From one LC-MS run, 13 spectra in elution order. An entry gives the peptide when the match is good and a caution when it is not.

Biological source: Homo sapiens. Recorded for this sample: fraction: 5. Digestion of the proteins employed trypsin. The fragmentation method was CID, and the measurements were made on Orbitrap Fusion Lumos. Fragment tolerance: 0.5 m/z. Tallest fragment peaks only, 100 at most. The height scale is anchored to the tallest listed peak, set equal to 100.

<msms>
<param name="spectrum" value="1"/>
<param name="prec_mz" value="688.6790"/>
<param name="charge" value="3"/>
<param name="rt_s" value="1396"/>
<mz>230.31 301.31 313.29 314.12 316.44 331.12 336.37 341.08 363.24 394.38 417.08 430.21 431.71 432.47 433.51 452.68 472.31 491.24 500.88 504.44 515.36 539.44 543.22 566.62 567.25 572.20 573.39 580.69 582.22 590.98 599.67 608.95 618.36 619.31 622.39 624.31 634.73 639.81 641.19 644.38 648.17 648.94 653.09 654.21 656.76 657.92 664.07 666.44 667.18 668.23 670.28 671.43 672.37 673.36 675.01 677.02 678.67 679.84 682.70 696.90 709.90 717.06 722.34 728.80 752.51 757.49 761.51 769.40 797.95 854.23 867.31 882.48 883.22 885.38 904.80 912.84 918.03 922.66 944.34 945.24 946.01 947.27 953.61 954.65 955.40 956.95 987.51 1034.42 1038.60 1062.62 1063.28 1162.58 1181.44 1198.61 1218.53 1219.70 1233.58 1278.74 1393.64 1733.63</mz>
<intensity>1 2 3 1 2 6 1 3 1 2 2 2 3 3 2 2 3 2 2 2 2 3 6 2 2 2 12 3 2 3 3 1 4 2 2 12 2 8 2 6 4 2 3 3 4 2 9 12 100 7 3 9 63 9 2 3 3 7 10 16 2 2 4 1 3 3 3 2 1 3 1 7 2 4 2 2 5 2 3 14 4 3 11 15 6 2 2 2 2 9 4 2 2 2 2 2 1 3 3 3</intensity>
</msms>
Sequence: (tmt)-AGNAEPPPAGAAC(cam)PQDRR
Confidence: confident
Mods: a TMT 6/10/11-plex tag on the N-terminus and carbamidomethylation on C13 | Calculated mass: 2063.0170 Da | Taxon: Homo sapiens | Residues whose order the peaks leave open: G2-N3, P8-A11, P14-D16
Annotation:
331.12: y(2)
671.43: y(5)
599.67: y(11)²⁺
696.90: y(13)²⁺
761.51: y(14)²⁺
882.48: y(17)²⁺
472.31: b(3)
543.22: b(4)
672.37: b(5)
769.40: b(6)
1162.58: b(11)
1233.58: b(12)
1393.64: b(13)
1733.63: b(16)
945.24: b(17)²⁺
885.38: y(7)-NH3
955.40: y(8)-H2O
639.81: y(12)-NH3²⁺ or y(12)-H2O²⁺
682.70: precursor-H2O³⁺
673.36: b(5) isotope

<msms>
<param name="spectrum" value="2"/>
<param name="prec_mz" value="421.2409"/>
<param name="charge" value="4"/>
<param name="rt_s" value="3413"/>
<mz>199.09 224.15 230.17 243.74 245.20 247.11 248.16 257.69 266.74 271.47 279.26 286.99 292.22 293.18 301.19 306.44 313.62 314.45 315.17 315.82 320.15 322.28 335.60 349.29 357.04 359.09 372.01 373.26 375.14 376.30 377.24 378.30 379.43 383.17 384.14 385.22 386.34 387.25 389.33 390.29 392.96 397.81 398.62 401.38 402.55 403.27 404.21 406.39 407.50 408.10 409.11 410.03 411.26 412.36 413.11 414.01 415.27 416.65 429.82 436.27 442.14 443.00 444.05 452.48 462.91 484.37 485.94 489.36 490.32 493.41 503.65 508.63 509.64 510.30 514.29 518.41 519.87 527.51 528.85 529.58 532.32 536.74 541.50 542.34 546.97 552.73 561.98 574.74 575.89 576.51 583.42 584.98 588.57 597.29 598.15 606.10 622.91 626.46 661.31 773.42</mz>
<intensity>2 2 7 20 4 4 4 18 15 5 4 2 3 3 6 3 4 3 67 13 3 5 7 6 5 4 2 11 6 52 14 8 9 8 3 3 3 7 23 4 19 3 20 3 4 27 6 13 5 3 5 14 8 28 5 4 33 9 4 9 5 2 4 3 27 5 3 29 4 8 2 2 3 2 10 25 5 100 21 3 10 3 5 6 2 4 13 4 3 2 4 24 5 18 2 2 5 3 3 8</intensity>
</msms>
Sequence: (tmt)-FHN(deam)ELNAHIK(tmt)
Confidence: confident
Mods: a TMT 6/10/11-plex tag on the N-terminus, deamidation on N3 and a TMT 6/10/11-plex tag on K10 | Calculated mass: 1680.9353 Da | Taxon: Homo sapiens | Residues whose order the peaks leave open: F1-H2
Annotation:
376.30: y(1)
489.36: y(2)
626.46: y(3)
406.39: y(5)²⁺
462.91: y(6)²⁺
527.51: y(7)²⁺
584.98: y(8)²⁺
514.29: b(2)
257.69: b(2)²⁺
315.17: b(3)²⁺
493.41: b(6)²⁺
528.85: b(7)²⁺
597.29: b(8)²⁺
490.32: y(2) isotope

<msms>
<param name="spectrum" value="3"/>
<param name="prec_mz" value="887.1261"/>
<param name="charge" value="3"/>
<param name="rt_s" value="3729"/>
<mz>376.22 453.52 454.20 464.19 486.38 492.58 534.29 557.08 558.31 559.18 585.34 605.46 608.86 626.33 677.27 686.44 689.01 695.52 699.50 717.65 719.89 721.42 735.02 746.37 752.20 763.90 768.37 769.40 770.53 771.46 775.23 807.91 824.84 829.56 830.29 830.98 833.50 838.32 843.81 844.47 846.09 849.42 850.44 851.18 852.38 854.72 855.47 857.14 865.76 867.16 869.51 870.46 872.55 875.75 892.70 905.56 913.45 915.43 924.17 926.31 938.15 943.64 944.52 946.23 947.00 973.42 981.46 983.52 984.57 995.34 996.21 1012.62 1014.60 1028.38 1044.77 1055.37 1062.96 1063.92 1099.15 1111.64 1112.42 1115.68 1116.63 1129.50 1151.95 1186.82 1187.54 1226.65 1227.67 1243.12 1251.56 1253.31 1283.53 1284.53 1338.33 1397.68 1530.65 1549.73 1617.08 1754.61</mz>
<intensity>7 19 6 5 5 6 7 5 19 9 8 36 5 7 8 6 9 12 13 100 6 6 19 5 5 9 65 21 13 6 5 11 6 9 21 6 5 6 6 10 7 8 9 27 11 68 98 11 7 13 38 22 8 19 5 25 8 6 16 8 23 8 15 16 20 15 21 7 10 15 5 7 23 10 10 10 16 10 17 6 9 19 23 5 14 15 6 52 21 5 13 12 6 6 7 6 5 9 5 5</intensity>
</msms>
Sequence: (tmt)-GAQVNAVNQN(deam)GC(cam)TPLHYAASK(tmt)
Confidence: probable
Lower-ranked matches: (tmt)-GAQVNAVN(deam)QNGC(cam)TPLHYAASK(tmt) - unlikely
Mods: a TMT 6/10/11-plex tag on the N-terminus, deamidation on N10, carbamidomethylation on C12 and a TMT 6/10/11-plex tag on K21 | Calculated mass: 2658.3590 Da | Taxon: Homo sapiens | Residues whose order the peaks leave open: G1-A2, A6-V7, P14-L15, H16-Y17
Annotation for the first candidate:
376.22: y(1)
534.29: y(3)
605.46: y(4)
905.56: y(6)
453.52: y(6)²⁺
1115.68: y(8)
558.31: y(8)²⁺
608.86: y(9)²⁺
689.01: y(10)²⁺
717.65: y(11)²⁺
981.46: y(16)²⁺
1151.95: y(19)²⁺
486.38: b(3)
585.34: b(4)
699.50: b(5)
869.51: b(7)
983.52: b(8)
1111.64: b(9)
1226.65: b(10)
1283.53: b(11)
1028.38: b(17)²⁺
1099.15: b(19)²⁺
763.90: b(13)-H2O²⁺
768.37: y(5) or y(19)³⁺
870.46: b(7) isotope
1227.67: b(10) isotope
1284.53: b(11) isotope

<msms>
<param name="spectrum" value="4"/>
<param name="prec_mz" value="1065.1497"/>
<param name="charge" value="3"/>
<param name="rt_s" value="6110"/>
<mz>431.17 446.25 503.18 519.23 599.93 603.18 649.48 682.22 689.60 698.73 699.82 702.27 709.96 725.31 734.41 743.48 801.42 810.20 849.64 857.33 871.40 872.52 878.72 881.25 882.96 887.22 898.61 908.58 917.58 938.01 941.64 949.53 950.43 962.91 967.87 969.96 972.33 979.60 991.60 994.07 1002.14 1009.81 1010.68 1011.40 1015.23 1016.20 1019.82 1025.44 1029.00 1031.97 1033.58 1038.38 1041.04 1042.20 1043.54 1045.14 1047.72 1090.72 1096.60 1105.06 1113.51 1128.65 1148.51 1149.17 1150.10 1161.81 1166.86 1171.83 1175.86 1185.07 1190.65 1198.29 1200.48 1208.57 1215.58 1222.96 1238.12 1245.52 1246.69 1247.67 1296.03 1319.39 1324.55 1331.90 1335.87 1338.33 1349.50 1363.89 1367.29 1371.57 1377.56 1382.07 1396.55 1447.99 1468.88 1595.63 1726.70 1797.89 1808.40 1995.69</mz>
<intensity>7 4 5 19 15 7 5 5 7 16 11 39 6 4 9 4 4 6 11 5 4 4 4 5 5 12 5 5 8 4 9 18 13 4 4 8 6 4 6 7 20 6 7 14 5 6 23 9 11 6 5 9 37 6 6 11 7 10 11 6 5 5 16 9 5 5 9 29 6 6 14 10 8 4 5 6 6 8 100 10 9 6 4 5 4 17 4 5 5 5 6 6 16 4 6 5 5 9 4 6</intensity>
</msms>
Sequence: (tmt)-M(ox)SEAGEEQPMETTGATENGHEAVPEASR isolated at M+3
Confidence: unlikely
Lower-ranked matches: (tmt)-DC(cam)AVDPTC(cam)VLC(cam)M(ox)EC(cam)FLGSIHRDHR - unlikely
Annotation for the first candidate:
1396.55: y(13)
698.73: y(13)²⁺
734.41: y(14)²⁺
1726.70: y(17)
994.07: y(19)²⁺
979.60: b(7)
1166.86: b(20)²⁺
1148.51: y(11)-H2O
446.25: b(2)-H2O

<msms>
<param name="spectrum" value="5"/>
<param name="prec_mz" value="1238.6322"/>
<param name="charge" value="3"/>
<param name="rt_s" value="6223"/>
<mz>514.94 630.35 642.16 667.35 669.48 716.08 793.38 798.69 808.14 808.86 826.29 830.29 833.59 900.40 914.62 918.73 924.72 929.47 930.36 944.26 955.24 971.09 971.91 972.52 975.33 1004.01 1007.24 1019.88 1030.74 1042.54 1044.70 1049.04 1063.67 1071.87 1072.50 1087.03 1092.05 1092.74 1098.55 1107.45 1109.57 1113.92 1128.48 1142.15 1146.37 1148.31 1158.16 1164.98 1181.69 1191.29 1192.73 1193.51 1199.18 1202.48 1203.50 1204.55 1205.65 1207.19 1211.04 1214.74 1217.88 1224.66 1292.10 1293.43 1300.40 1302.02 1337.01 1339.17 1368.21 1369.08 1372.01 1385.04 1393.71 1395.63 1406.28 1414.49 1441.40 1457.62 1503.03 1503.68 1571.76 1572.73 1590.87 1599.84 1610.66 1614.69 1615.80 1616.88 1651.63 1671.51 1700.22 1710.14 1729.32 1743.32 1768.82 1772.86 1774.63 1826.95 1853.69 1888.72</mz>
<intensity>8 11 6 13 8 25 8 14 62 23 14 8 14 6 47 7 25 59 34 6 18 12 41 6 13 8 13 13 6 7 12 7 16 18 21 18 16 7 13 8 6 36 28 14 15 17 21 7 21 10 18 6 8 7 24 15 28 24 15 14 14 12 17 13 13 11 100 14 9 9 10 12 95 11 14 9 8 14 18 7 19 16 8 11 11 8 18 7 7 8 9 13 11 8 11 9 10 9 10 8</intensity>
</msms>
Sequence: (tmt)-SPGK(tmt)AEAESDALPDDTVIESEALPSDIAAEAR isolated at M+1
Confidence: probable
Mods: a TMT 6/10/11-plex tag on the N-terminus and a TMT 6/10/11-plex tag on K4 | Calculated mass: 3711.8733 Da | Taxon: Homo sapiens | Residues whose order the peaks leave open: S1-E6, A7-D10, A11-L12, P13-D14, T16-V17, S20-A22, S25-D26, I27-R32
Annotation:
630.35: y(6)
929.47: y(9)
1042.54: y(10)
1571.76: y(15)
944.26: y(18)²⁺
1142.15: y(22)²⁺
514.94: b(6)²⁺
716.08: b(10)²⁺
1614.69: b(12)
808.14: b(12)²⁺
1826.95: b(14)
971.91: b(15)²⁺
1071.87: b(17)²⁺
1128.48: b(18)²⁺
1192.73: b(19)²⁺
1441.40: b(24)²⁺
1224.66: y(12)-H2O
930.36: y(9) isotope
1572.73: y(15) isotope

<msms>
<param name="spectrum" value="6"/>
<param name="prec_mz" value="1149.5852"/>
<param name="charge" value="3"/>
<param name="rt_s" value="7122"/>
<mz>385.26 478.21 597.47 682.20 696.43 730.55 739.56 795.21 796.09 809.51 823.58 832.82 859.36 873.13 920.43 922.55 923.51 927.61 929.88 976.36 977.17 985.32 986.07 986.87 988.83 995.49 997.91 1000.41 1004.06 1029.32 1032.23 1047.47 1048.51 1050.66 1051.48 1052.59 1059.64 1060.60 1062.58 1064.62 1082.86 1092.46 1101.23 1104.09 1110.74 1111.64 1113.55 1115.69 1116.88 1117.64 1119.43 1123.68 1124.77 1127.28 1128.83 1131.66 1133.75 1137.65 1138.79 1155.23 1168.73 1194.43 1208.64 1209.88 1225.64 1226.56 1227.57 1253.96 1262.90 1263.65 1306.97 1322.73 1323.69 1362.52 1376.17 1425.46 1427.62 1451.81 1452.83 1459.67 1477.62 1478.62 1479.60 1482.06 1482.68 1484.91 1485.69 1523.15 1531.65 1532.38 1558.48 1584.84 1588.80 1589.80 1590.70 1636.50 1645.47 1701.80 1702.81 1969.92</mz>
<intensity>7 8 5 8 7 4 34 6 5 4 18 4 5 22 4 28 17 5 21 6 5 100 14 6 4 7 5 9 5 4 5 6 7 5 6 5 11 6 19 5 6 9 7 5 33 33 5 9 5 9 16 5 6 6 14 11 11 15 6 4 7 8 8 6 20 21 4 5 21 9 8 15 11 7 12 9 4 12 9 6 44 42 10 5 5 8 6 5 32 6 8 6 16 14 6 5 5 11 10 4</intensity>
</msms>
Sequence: (tmt)-TFPLC(cam)FDDHDPAVIHENASQPEVLVPIR isolated at M+1
Confidence: probable
Mods: a TMT 6/10/11-plex tag on the N-terminus and carbamidomethylation on C5 | Calculated mass: 3444.7339 Da | Taxon: Homo sapiens | Residues whose order the peaks leave open: P3-F6, P11-A12, P21-E22, L24-V25, P26-I27
Annotation:
385.26: y(3)
597.47: y(5)
696.43: y(6)
922.55: y(8)
1050.66: y(9)
1137.65: y(10)
1208.64: y(11)
1322.73: y(12)
1451.81: y(13)
1588.80: y(14)
1701.80: y(15)
985.32: y(18)²⁺
1168.73: y(21)²⁺
1226.56: y(22)²⁺
1484.91: y(26)²⁺
1558.48: y(27)²⁺
478.21: b(2)
995.49: b(6)
1225.64: b(8)
1362.52: b(9)
682.20: b(9)²⁺
1477.62: b(10)
739.56: b(10)²⁺
823.58: b(12)²⁺
873.13: b(13)²⁺
929.88: b(14)²⁺
997.91: b(15)²⁺
1062.58: b(16)²⁺
1119.43: b(17)²⁺
1155.23: b(18)²⁺
1262.90: b(20)²⁺
1425.46: b(23)²⁺
1531.65: b(25)²⁺
1636.50: b(27)²⁺
927.61: y(17)-H2O²⁺
1092.46: b(7)-H2O
1459.67: b(10)-H2O
1110.74: b(17)-H2O²⁺ or y(20)²⁺
923.51: y(8) isotope
1138.79: y(10) isotope
1323.69: y(12) isotope
1452.83: y(13) isotope
1478.62: b(10) isotope
1589.80: y(14) isotope
1702.81: y(15) isotope

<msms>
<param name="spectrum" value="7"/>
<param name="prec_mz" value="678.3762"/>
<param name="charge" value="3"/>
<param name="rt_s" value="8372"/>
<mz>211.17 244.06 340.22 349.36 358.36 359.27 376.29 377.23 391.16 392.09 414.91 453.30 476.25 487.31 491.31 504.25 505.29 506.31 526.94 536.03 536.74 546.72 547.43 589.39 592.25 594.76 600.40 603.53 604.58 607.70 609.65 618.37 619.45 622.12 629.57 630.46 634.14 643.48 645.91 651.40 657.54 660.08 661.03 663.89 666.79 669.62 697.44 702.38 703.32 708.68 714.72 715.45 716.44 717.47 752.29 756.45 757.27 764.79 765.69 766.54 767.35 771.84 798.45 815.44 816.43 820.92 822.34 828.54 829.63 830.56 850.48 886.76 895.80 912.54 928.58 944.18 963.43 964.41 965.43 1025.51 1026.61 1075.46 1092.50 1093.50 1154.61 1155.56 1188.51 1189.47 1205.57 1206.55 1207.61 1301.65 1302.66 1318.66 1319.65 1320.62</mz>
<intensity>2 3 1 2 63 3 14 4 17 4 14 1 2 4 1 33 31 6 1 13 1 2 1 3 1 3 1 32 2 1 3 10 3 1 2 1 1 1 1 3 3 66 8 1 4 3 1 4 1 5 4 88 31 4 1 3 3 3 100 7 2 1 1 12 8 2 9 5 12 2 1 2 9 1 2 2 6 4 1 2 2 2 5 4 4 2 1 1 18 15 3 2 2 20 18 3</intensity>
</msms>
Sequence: NEFIPTNFEILPLEK(tmt)
Confidence: confident
Mods: a TMT 6/10/11-plex tag on K15 | Calculated mass: 2032.1084 Da | Taxon: Homo sapiens | Residues whose order the peaks leave open: N1-E2, P5-T6
Annotation:
376.29: y(1)
505.29: y(2)
618.37: y(3)
715.45: y(4)
828.54: y(5)
414.91: y(5)²⁺
536.03: y(7)²⁺
609.65: y(8)²⁺
765.69: y(11)²⁺
822.34: y(12)²⁺
895.80: y(13)²⁺
244.06: b(2)
391.16: b(3)
504.25: b(4)
702.38: b(6)
963.43: b(8)
1092.50: b(9)
546.72: b(9)²⁺
1205.57: b(10)
603.53: b(10)²⁺
1318.66: b(11)
660.08: b(11)²⁺
829.63: b(14)²⁺
1301.65: b(11)-NH3
358.36: y(4)²⁺ or y(1)-H2O
377.23: y(1) isotope
392.09: b(3) isotope
506.31: y(2) isotope
619.45: y(3) isotope
703.32: b(6) isotope
716.44: y(4) isotope
964.41: b(8) isotope
1093.50: b(9) isotope
1206.55: b(10) isotope
1302.66: b(11)-NH3 isotope
1319.65: b(11) isotope

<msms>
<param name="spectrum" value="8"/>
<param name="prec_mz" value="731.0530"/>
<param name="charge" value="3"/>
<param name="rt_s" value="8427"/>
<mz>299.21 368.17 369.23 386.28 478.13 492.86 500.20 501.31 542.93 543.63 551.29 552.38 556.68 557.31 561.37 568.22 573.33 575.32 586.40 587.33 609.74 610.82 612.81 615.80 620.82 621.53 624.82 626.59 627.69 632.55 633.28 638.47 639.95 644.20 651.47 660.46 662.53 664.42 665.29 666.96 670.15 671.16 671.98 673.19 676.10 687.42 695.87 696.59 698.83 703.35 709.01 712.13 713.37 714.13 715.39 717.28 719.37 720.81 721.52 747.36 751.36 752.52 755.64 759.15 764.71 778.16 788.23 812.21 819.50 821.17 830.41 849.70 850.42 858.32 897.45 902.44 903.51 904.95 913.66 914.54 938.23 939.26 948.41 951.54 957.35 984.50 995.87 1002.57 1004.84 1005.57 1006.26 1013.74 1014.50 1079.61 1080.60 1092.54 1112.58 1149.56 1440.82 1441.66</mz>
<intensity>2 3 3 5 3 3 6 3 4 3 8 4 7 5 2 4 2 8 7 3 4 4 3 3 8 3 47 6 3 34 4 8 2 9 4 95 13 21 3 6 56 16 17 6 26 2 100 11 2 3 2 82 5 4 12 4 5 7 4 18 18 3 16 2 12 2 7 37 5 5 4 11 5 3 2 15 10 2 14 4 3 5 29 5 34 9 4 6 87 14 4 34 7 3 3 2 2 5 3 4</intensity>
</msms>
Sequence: (tmt)-SENLDNPIQTVSLGQSLF
Confidence: probable
Mods: a TMT 6/10/11-plex tag on the N-terminus | Calculated mass: 2190.1371 Da | Residues whose order the peaks leave open: S1-N6, P7-I8
Annotation:
551.29: y(5)
664.42: y(6)
751.36: y(7)
850.42: y(8)
951.54: y(9)
1079.61: y(10)
902.44: b(6)
1112.58: b(8)
620.82: b(9)²⁺
1440.82: b(11)
764.71: b(12)²⁺
849.70: b(14)²⁺
913.66: b(15)²⁺
957.35: b(16)²⁺
1013.74: b(17)²⁺
662.53: b(10)-H2O²⁺
712.13: b(11)-H2O²⁺
755.64: b(12)-H2O²⁺
812.21: b(13)-H2O²⁺
1004.84: b(17)-H2O²⁺
665.29: y(6) isotope
752.52: y(7) isotope
903.51: b(6) isotope

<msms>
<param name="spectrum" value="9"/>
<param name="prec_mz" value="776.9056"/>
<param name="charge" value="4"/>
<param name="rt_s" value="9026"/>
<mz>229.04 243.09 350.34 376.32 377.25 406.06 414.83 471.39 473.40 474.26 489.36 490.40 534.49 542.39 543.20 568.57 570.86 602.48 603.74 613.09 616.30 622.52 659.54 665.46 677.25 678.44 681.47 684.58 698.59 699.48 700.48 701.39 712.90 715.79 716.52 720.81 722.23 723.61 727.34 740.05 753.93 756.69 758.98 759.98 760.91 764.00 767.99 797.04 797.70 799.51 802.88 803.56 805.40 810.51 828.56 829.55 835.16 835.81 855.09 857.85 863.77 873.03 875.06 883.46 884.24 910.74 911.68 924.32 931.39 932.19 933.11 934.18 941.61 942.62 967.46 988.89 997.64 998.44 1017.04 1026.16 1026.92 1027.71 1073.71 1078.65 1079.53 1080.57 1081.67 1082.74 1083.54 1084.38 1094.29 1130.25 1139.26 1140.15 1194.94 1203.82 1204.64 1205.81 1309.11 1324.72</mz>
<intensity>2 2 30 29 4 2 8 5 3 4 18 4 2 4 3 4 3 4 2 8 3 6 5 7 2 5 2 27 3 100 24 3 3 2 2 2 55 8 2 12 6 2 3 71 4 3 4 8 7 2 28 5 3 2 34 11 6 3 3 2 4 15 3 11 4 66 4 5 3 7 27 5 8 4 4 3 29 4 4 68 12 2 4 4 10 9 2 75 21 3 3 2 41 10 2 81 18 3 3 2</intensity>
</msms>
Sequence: (tmt)-YDAMALGNHEFDN(deam)GVEGLIEPLLK(tmt)
Confidence: probable
Mods: a TMT 6/10/11-plex tag on the N-terminus, deamidation on N13 and a TMT 6/10/11-plex tag on K24 | Calculated mass: 3103.5942 Da | Taxon: Homo sapiens | Residues whose order the peaks leave open: Y1-F11, N13-G14
Annotation:
376.32: y(1)
489.36: y(2)
602.48: y(3)
699.48: y(4)
350.34: y(4)²⁺
828.56: y(5)
941.61: y(6)
756.69: y(12)²⁺
740.05: b(11)²⁺
883.46: b(14)²⁺
933.11: b(15)²⁺
997.64: b(16)²⁺
1026.16: b(17)²⁺
1082.74: b(18)²⁺
1139.26: b(19)²⁺
1203.82: b(20)²⁺
810.51: y(5)-H2O
377.25: y(1) isotope
490.40: y(2) isotope
700.48: y(4) isotope
829.55: y(5) isotope
942.62: y(6) isotope

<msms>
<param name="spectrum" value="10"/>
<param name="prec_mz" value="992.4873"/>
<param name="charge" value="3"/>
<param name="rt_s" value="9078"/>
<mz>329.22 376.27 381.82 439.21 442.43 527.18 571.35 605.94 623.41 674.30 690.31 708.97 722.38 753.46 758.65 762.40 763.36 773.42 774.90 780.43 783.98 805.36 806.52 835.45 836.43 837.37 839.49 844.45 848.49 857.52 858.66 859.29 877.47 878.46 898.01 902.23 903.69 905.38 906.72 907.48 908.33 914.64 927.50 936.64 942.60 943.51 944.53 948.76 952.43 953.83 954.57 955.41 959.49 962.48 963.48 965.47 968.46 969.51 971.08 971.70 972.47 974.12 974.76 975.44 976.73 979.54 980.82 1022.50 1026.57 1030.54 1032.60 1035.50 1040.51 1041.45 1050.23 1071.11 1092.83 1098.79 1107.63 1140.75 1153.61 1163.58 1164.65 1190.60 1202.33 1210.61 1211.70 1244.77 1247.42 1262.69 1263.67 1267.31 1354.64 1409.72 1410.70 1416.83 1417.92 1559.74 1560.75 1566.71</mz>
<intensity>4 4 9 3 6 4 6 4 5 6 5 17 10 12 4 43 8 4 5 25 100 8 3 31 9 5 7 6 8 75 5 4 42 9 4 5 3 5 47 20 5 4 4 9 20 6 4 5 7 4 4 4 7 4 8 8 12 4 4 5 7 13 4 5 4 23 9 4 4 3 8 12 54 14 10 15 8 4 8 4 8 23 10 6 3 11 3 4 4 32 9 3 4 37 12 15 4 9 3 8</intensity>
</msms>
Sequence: (tmt)-VLEC(triox)LASGIVM(ox)PDGSGIYDPC(cam)EK(tmt)
Confidence: probable
Mods: a TMT 6/10/11-plex tag on the N-terminus, trioxidation on C4, oxidation on M11, carbamidomethylation on C21 and a TMT 6/10/11-plex tag on K23 | Calculated mass: 2974.4379 Da | Taxon: Homo sapiens | Residues whose order the peaks leave open: S7-G8, P12-D13, G14-S15, P20-E22
Annotation:
376.27: y(1)
762.40: y(4)
381.82: y(4)²⁺
877.47: y(5)
439.21: y(5)²⁺
1040.51: y(6)
1153.61: y(7)
1210.61: y(8)
1354.64: y(10)
1566.71: y(12)
783.98: y(12)²⁺
857.52: y(13)²⁺
906.72: y(14)²⁺
963.48: y(15)²⁺
1035.50: y(17)²⁺
1071.11: y(18)²⁺
329.22: b(1)
442.43: b(2)
571.35: b(3)
722.38: b(4)
835.45: b(5)
1163.58: b(9)
1262.69: b(10)
1409.72: b(11)
968.46: b(17)²⁺
1050.23: b(18)²⁺
1107.63: b(19)²⁺
1032.60: b(8)-H2O
1244.77: b(10)-H2O
763.36: y(4) isotope
836.43: b(5) isotope
878.46: y(5) isotope
1041.45: y(6) isotope
1164.65: b(9) isotope
1211.70: y(8) isotope
1263.67: b(10) isotope
1410.70: b(11) isotope

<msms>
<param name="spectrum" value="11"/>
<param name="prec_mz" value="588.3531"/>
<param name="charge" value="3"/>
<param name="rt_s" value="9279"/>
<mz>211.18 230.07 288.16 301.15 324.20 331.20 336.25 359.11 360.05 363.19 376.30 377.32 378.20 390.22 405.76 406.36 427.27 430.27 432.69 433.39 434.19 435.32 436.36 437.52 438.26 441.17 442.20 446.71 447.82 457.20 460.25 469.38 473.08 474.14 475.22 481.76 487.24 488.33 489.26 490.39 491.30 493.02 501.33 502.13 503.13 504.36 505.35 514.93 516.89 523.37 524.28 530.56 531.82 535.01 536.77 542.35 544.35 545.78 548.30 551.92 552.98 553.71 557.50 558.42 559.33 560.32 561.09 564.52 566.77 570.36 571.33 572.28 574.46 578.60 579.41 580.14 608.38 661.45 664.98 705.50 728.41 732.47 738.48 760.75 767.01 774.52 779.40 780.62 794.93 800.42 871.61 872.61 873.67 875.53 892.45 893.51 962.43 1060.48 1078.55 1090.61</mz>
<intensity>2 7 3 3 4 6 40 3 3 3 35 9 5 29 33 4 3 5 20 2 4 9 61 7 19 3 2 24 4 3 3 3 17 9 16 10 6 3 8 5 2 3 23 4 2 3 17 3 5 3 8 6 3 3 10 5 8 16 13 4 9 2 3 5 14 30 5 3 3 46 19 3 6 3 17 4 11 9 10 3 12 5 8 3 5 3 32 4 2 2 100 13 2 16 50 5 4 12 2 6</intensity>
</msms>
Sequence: (tmt)-LREC(triox)LPLIIFLR
Confidence: probable
Mods: a TMT 6/10/11-plex tag on the N-terminus and trioxidation on C4 | Calculated mass: 1762.0378 Da | Taxon: Homo sapiens | Residues whose order the peaks leave open: L1-C4, L11-R12
Annotation:
288.16: y(2)
435.32: y(3)
548.30: y(4)
661.45: y(5)
774.52: y(6)
871.61: y(7)
436.36: y(7)²⁺
779.40: b(4)
390.22: b(4)²⁺
892.45: b(5)
446.71: b(5)²⁺
608.38: b(8)²⁺
664.98: b(9)²⁺
738.48: b(10)²⁺
875.53: b(5)-NH3
872.61: y(7) isotope
893.51: b(5) isotope

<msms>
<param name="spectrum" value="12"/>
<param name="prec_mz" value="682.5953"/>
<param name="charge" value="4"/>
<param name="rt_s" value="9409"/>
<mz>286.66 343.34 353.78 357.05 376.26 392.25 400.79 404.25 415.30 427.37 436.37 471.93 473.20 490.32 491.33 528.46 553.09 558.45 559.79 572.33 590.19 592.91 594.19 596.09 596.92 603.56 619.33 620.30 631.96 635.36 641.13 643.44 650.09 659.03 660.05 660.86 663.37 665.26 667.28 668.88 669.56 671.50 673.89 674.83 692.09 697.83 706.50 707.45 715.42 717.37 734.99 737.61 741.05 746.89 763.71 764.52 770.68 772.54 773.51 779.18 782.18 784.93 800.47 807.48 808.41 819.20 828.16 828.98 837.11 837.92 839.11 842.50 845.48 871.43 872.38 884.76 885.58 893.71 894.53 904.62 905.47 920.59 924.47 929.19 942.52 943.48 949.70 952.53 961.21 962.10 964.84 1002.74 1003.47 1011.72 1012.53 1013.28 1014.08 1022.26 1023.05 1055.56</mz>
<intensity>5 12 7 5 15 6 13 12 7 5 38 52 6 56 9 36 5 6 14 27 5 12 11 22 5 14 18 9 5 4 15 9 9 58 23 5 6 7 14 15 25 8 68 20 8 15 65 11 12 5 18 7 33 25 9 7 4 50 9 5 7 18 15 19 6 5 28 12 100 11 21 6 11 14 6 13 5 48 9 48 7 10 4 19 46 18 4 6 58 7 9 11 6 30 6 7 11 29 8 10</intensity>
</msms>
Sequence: no confident match

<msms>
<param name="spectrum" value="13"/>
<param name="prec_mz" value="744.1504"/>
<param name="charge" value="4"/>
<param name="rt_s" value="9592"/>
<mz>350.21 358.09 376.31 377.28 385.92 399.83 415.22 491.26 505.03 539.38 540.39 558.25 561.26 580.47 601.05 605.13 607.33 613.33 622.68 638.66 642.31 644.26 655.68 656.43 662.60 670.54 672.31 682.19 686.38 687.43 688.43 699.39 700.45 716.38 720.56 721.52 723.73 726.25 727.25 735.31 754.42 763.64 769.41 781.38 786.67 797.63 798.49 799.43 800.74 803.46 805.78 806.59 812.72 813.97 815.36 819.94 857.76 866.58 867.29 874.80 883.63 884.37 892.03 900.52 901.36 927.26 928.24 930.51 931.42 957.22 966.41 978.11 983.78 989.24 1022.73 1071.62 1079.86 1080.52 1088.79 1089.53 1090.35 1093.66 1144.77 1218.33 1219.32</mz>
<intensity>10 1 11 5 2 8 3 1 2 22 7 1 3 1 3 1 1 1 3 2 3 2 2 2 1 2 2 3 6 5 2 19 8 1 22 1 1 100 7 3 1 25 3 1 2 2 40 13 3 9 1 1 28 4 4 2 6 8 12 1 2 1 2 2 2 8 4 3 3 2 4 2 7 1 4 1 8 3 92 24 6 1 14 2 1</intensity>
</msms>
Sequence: (tmt)-QGLNGVPILSEEELSLLDEFYK(tmt) with a sodium ion in place of a proton (+21.982 Da) (unlocalised)
Confidence: probable
Taxon: Homo sapiens
Annotation:
376.31: y(1)
539.38: y(2)
686.38: y(3)
815.36: y(4)
930.51: y(5)
1088.79: y(16)²⁺
415.22: b(2)
642.31: b(4)
699.39: b(5)
350.21: b(5)²⁺
798.49: b(6)
399.83: b(6)²⁺
1022.73: b(17)²⁺
1144.77: b(19)²⁺
1218.33: b(20)²⁺
1079.86: y(16)-H2O²⁺ or b(18)²⁺
540.39: y(2) isotope
700.45: b(5) isotope
799.43: b(6) isotope